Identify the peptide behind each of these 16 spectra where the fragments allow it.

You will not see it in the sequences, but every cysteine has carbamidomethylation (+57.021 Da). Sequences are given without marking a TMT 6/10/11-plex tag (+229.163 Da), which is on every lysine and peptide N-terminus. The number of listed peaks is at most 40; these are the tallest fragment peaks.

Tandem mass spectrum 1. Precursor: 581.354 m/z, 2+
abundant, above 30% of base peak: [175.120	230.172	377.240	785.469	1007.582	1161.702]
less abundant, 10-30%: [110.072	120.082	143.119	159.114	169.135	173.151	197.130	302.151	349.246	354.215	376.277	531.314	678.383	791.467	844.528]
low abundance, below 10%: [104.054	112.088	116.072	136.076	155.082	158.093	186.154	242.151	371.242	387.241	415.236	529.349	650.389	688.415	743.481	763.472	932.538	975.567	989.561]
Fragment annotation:
tag ion 230.172
precursor+ 1161.702
y7+ 785.469
y1+ 175.120
b1+ 377.240
y3-NH3+ 354.215
b4+ 678.383
a1+ 349.246
imm F 120.082
b5+ 791.467
internal PGF 302.151
b3+ 531.314
y1-NH3+ 158.093
y3+ 371.242
a4+ 650.389
imm R-NH3 112.088
a5+ 763.472
y6+ 688.415
internal PGFL 415.236
Candidate: FPGFLPVR
Conf.: 95%

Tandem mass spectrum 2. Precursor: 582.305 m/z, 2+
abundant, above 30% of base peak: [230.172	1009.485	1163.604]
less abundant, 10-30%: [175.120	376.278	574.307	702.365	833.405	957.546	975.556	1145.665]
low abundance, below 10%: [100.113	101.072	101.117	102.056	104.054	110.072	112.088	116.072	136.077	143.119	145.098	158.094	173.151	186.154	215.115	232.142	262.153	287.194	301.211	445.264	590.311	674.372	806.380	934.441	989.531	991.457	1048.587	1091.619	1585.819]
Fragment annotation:
precursor+ 1163.604
tag ion 230.172
b5+ 702.365
y1+ 175.120
b6+ 833.405
b4+ 574.307
y1-NH3+ 158.094
imm M 104.054
imm R-NH3 112.088
y2-NH3+ 215.115
y5+ 590.311
imm Q 101.072
b3+ 445.264
y2+ 232.142
b1+ 287.194
imm E 102.056
a5+ 674.372
y7+ 806.380
Candidate: GASEQMVGR
Conf.: 98%

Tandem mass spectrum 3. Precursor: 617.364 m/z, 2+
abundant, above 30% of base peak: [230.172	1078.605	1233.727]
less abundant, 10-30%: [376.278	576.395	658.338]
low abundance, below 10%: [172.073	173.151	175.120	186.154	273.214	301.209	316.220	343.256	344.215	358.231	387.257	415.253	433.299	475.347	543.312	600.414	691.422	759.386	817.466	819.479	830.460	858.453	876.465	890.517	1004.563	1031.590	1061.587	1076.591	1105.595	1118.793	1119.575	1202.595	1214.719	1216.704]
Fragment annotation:
precursor+ 1233.727
tag ion 230.172
y1+ 376.278
b4+ 658.338
y3+ 576.395
b1+ 344.215
b2+ 415.253
b5+ 759.386
b6+ 858.453
y2+ 475.347
y4+ 691.422
y6+ 890.517
a1+ 316.220
b3+ 543.312
a2+ 387.257
y5+ 819.479
a6+ 830.460
Candidate: NAQDTVK
Conf.: 95%

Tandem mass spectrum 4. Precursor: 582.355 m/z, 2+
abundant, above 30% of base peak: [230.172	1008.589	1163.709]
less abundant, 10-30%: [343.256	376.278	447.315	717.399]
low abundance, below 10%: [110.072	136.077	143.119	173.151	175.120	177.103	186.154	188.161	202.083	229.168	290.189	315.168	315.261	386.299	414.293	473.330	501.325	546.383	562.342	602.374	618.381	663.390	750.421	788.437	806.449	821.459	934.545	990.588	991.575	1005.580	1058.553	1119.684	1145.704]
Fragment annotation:
precursor+ 1163.709
tag ion 230.172
y2+ 447.315
b5+ 717.399
b1+ 343.256
y1+ 376.278
y6+ 821.459
a1+ 315.261
b2+ 414.293
y5+ 750.421
b3+ 501.325
y3+ 562.342
b6+ 788.437
y4+ 663.390
b4+ 602.374
a3+ 473.330
a2+ 386.299
Candidate: LASTDAK
Conf.: 45%
Other candidates: IASTDAK, 45%
The sequence fits with Ile and with Leu.

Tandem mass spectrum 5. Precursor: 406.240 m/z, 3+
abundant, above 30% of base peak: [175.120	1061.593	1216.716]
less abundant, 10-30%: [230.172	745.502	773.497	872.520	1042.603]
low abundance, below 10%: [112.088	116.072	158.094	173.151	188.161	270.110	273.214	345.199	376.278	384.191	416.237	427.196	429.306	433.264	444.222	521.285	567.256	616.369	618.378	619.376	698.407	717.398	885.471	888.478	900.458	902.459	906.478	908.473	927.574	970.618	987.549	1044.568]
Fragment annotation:
precursor+ 1216.716
y1+ 175.120
b3+ 773.497
tag ion 230.172
y6+ 872.520
b6+ 1042.603
a3+ 745.502
y4+ 444.222
b1+ 345.199
y4-NH3+ 427.196
imm R-NH3 112.088
y1-NH3+ 158.094
b5+ 927.574
b2+ 416.237
internal PGD 270.110
Candidate: DAKPGDR
Conf.: 75%
Other candidates: other, 25%

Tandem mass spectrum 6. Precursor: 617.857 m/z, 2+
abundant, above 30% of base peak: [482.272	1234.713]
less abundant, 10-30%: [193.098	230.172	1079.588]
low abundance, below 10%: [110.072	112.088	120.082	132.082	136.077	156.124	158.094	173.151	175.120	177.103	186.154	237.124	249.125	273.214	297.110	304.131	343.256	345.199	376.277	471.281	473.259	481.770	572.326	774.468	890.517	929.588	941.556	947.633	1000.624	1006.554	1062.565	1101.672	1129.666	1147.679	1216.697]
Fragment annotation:
precursor+ 1234.713
tag ion 230.172
b7+ 1129.666
b5+ 929.588
a7+ 1101.672
b1+ 345.199
y7+ 890.517
b6+ 1000.624
b4+ 572.326
b3+ 473.259
Candidate: DAGVKAES
Conf.: 90%

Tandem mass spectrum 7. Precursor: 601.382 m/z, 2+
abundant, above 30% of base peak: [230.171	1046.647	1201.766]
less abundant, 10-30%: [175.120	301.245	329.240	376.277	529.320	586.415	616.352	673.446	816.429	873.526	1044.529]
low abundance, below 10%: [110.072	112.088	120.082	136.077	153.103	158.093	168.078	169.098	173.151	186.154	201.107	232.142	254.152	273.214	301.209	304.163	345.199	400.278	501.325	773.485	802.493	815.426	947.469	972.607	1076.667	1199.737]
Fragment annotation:
precursor+ 1201.766
tag ion 230.171
y1+ 376.277
b1+ 329.240
y3+ 586.415
a1+ 301.245
y6+ 873.526
b3+ 529.320
y4+ 673.446
b4+ 616.352
b2+ 400.278
y5+ 802.493
a3+ 501.325
Candidate: VAESPLK
Conf.: 80%
Other candidates: other, 20%

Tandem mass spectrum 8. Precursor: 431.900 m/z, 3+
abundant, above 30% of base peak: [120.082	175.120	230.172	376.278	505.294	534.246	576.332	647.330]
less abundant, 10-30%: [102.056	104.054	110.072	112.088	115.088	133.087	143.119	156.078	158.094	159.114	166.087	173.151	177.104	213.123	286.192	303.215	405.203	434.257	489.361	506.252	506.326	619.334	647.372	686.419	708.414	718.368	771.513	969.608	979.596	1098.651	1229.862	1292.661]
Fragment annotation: no assignments
Candidate: not identified

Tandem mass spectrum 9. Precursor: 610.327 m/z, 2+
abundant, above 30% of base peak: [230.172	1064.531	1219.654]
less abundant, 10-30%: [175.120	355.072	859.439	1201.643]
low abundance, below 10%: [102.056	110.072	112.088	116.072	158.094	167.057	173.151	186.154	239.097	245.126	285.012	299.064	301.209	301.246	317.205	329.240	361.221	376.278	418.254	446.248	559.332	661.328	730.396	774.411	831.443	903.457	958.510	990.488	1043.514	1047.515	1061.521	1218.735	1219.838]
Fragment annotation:
precursor+ 1219.654
tag ion 230.172
y1+ 175.120
b7+ 859.439
b2+ 446.248
y1-NH3+ 158.094
y8+ 774.411
y7+ 661.328
b6+ 730.396
y3+ 361.221
y2-NH3+ 245.126
imm R-NH3 112.088
b1+ 317.205
a7+ 831.443
imm E 102.056
y9+ 903.457
b8+ 958.510
b3+ 559.332
a2+ 418.254
Candidate: SEIGGGEVSR
Conf.: 98%

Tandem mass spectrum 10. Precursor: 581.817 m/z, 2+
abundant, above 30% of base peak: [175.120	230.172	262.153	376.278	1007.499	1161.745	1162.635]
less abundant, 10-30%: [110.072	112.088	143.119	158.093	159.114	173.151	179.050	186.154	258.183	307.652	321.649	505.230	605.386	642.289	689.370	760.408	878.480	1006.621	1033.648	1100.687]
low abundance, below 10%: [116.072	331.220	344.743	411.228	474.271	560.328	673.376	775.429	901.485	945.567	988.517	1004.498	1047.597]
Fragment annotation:
tag ion 230.172
precursor+ 1162.635
y1+ 175.120
b4+ 689.370
b5+ 760.408
imm R-NH3 112.088
y1-NH3+ 158.093
y4+ 474.271
b7+ 988.517
b1+ 331.220
b3+ 560.328
Candidate: TTQEALDR
Conf.: 70%
Other candidates: other, 30%

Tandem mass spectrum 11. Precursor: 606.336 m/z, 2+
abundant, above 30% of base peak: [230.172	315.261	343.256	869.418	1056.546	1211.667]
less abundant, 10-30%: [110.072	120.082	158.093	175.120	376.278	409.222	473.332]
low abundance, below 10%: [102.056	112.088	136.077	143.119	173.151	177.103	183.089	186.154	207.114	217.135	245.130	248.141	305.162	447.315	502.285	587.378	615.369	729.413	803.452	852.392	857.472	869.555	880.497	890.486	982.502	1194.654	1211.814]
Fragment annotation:
tag ion 230.172
precursor+ 1211.667
y7+ 869.418
b1+ 343.256
a1+ 315.261
y1+ 175.120
imm F 120.082
y1-NH3+ 158.093
y3+ 409.222
b5+ 803.452
b3+ 587.378
imm R-NH3 112.088
y7-NH3+ 852.392
y2-NH3+ 305.162
b6+ 890.486
imm E 102.056
Candidate: LPFSESFR
Conf.: 80%
Other candidates: other, 20%

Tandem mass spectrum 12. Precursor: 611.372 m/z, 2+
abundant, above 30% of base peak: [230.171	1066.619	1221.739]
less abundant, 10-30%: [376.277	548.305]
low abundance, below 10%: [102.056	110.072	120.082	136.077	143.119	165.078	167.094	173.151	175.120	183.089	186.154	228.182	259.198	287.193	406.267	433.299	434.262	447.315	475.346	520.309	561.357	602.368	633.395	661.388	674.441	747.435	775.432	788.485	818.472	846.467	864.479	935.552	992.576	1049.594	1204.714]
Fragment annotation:
precursor+ 1221.739
tag ion 230.171
y1+ 376.277
b3+ 548.305
b5+ 775.432
y3+ 561.357
y2+ 447.315
b1+ 287.193
b2+ 434.262
b4+ 661.388
b6+ 846.467
a2+ 406.267
a4+ 633.395
y4+ 674.441
imm F 120.082
y5+ 788.485
y6+ 935.552
a3+ 520.309
a1+ 259.198
precursor-H2O++ 602.368
a6+ 818.472
a5+ 747.435
Candidate: GFNLNAK
Conf.: 95%

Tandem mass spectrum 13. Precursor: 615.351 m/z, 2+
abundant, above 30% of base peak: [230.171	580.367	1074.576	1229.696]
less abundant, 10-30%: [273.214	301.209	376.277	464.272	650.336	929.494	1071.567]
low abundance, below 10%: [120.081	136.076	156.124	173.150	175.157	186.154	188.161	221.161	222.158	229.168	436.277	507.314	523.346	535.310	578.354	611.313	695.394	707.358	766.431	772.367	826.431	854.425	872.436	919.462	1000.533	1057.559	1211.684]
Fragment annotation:
precursor+ 1229.696
tag ion 230.171
y3+ 580.367
b4+ 650.336
b1+ 301.209
a1+ 273.214
y1+ 376.277
b2+ 464.272
y6+ 929.494
y5+ 766.431
y4+ 695.394
b3+ 535.310
b5+ 707.358
a2+ 436.277
b6+ 854.425
a6+ 826.431
y2+ 523.346
imm Y 136.076
a3+ 507.314
imm F 120.081
Candidate: AYADGFK
Conf.: 95%

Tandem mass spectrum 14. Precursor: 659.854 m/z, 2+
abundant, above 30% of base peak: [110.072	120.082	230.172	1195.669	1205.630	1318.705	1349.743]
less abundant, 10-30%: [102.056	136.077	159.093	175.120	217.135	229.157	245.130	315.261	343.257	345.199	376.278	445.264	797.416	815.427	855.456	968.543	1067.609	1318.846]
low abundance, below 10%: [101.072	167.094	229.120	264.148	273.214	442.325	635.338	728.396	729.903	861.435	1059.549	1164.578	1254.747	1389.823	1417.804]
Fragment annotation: no assignments
Candidate: no reliable match

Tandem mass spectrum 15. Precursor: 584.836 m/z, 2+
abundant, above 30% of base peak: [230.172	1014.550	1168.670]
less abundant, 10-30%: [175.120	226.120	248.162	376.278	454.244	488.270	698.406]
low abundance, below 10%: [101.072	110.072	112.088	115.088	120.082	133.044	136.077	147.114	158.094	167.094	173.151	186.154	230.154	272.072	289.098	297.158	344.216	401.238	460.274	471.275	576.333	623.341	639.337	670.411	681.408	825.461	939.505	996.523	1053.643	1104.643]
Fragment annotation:
precursor+ 1168.670
tag ion 230.172
y1+ 175.120
b5+ 698.406
y4-NH3+ 454.244
b3+ 488.270
a5+ 670.411
y6+ 681.408
y1-NH3+ 158.094
y8+ 825.461
y4+ 471.275
b1+ 344.216
imm R-NH3 112.088
imm Q 101.072
internal PQA 297.158
a3+ 460.274
b2+ 401.238
Candidate: NGSPLPQAR
Conf.: 70%
Other candidates: other, 30%

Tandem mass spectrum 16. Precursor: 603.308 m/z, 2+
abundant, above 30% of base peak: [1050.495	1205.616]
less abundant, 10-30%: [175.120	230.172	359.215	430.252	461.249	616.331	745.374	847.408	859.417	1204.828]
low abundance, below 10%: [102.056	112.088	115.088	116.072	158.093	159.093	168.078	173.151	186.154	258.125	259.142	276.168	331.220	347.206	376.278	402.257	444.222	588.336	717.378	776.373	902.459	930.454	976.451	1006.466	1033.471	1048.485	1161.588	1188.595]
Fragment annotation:
precursor+ 1205.616
y1+ 175.120
tag ion 230.172
b4+ 745.374
b3+ 616.331
b1+ 359.215
b5+ 859.417
y7+ 847.408
b2+ 430.252
y4+ 461.249
y1-NH3+ 158.093
a1+ 331.220
y2-NH3+ 259.142
b6+ 930.454
a3+ 588.336
imm W 159.093
imm R-NH3 112.088
y6+ 776.373
imm E 102.056
a4+ 717.378
a2+ 402.257
y4-NH3+ 444.222
internal AW 258.125
y2+ 276.168
y3+ 347.206
a6+ 902.459
Candidate: EAWENATR
Conf.: 99%

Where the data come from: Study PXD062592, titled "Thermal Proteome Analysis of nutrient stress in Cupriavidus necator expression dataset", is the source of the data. The sample material stems from Cupriavidus necator H16. Proteolysis was carried out with trypsin. Data were collected on Q Exactive. Processing: isotope clusters collapsed and converted to charge 1; other peaks left as measured.